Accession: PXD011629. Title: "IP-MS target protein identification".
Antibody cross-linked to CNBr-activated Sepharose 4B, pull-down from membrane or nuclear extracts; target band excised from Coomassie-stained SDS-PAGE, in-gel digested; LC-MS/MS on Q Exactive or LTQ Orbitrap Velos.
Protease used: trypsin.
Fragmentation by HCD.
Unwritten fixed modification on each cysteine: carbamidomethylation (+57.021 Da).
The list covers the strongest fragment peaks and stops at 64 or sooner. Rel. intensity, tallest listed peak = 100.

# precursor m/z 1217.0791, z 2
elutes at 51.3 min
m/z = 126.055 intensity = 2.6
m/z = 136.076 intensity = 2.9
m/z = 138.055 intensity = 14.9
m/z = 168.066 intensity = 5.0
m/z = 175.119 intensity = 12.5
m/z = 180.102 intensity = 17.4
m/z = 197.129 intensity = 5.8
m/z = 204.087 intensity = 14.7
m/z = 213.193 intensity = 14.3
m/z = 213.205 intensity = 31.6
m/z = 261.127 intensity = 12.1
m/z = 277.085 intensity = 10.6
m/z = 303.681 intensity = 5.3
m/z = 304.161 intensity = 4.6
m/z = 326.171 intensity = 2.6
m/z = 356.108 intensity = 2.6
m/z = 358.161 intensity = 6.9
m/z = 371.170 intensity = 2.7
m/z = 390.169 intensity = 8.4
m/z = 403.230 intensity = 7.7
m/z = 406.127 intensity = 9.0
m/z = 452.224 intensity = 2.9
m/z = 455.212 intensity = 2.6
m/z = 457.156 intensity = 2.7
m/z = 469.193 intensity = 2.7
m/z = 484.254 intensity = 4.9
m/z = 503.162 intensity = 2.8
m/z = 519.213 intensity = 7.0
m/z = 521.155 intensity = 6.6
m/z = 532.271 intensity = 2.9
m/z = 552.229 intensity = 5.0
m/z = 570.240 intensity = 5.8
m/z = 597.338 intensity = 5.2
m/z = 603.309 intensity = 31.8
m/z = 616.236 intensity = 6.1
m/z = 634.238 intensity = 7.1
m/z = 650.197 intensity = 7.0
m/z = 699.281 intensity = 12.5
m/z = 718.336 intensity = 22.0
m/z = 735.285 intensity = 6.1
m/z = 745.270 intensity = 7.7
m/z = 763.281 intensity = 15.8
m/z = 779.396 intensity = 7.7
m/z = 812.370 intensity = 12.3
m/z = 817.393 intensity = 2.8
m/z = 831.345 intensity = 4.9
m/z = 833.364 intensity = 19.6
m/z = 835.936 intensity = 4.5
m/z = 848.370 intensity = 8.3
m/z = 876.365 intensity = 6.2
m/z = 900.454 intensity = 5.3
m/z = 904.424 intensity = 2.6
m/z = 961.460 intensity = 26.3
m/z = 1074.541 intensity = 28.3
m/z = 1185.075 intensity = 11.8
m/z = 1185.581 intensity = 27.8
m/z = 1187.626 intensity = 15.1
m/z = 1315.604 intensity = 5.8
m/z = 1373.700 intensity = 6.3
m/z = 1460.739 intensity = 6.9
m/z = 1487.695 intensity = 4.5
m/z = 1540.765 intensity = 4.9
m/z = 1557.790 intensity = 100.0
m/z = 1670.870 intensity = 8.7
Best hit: LM(ox)EEDELPSWIIKDDAEVER
Confidence: possible, 50%
Could also be: LM(ox)EEDELPSWILKDDAEVER (possible, 50%)
Measured neutral mass: 2432.144 Da
Identified fragments (best match):
m/z = 126.055 intensity = 2.6 ann = none
m/z = 136.076 intensity = 2.9 ann = none
m/z = 138.055 intensity = 14.9 ann = none
m/z = 168.066 intensity = 5.0 ann = none
m/z = 175.119 intensity = 12.5 ann = y1
m/z = 180.102 intensity = 17.4 ann = none
m/z = 197.129 intensity = 5.8 ann = b2-CH4SO
m/z = 204.087 intensity = 14.7 ann = none
m/z = 213.193 intensity = 14.3 ann = none
m/z = 213.205 intensity = 31.6 ann = none
m/z = 261.127 intensity = 12.1 ann = b2
m/z = 277.085 intensity = 10.6 ann = internal M(ox)E
m/z = 303.681 intensity = 5.3 ann = none
m/z = 304.161 intensity = 4.6 ann = y2
m/z = 326.171 intensity = 2.6 ann = b3-CH4SO
m/z = 356.108 intensity = 2.6 ann = none
m/z = 358.161 intensity = 6.9 ann = internal DEL
m/z = 371.170 intensity = 2.7 ann = internal PSW
m/z = 390.169 intensity = 8.4 ann = b3
m/z = 403.230 intensity = 7.7 ann = y3
m/z = 406.127 intensity = 9.0 ann = internal M(ox)EE
m/z = 452.224 intensity = 2.9 ann = none
m/z = 455.212 intensity = 2.6 ann = b4-CH4SO
m/z = 457.156 intensity = 2.7 ann = none
m/z = 469.193 intensity = 2.7 ann = none
m/z = 484.254 intensity = 4.9 ann = internal LPSW
m/z = 503.162 intensity = 2.8 ann = internal EEDE
m/z = 519.213 intensity = 7.0 ann = b4
m/z = 521.155 intensity = 6.6 ann = internal M(ox)EED
m/z = 532.271 intensity = 2.9 ann = y4
m/z = 552.229 intensity = 5.0 ann = none
m/z = 570.240 intensity = 5.8 ann = b5-CH4SO
m/z = 597.338 intensity = 5.2 ann = internal PSWII
m/z = 603.309 intensity = 31.8 ann = y5
m/z = 616.236 intensity = 6.1 ann = none
m/z = 634.238 intensity = 7.1 ann = b5
m/z = 650.197 intensity = 7.0 ann = none
m/z = 699.281 intensity = 12.5 ann = b6-CH4SO
m/z = 718.336 intensity = 22.0 ann = y6
m/z = 735.285 intensity = 6.1 ann = a6
m/z = 745.270 intensity = 7.7 ann = b6-H2O
m/z = 763.281 intensity = 15.8 ann = b6
m/z = 779.396 intensity = 7.7 ann = y13^2
m/z = 812.370 intensity = 12.3 ann = b7-CH4SO
m/z = 817.393 intensity = 2.8 ann = none
m/z = 831.345 intensity = 4.9 ann = none
m/z = 833.364 intensity = 19.6 ann = y7
m/z = 835.936 intensity = 4.5 ann = y14^2
m/z = 848.370 intensity = 8.3 ann = a7
m/z = 876.365 intensity = 6.2 ann = b7
m/z = 900.454 intensity = 5.3 ann = y15^2
m/z = 904.424 intensity = 2.6 ann = none
m/z = 961.460 intensity = 26.3 ann = y8
m/z = 1074.541 intensity = 28.3 ann = y9
m/z = 1185.075 intensity = 11.8 ann = precursor-CH4SO^2
m/z = 1185.581 intensity = 27.8 ann = precursor-CH4SO^2 isotope
m/z = 1187.626 intensity = 15.1 ann = y10
m/z = 1315.604 intensity = 5.8 ann = none
m/z = 1373.700 intensity = 6.3 ann = y11
m/z = 1460.739 intensity = 6.9 ann = y12
m/z = 1487.695 intensity = 4.5 ann = none
m/z = 1540.765 intensity = 4.9 ann = y13-NH3
m/z = 1557.790 intensity = 100.0 ann = y13
m/z = 1670.870 intensity = 8.7 ann = y14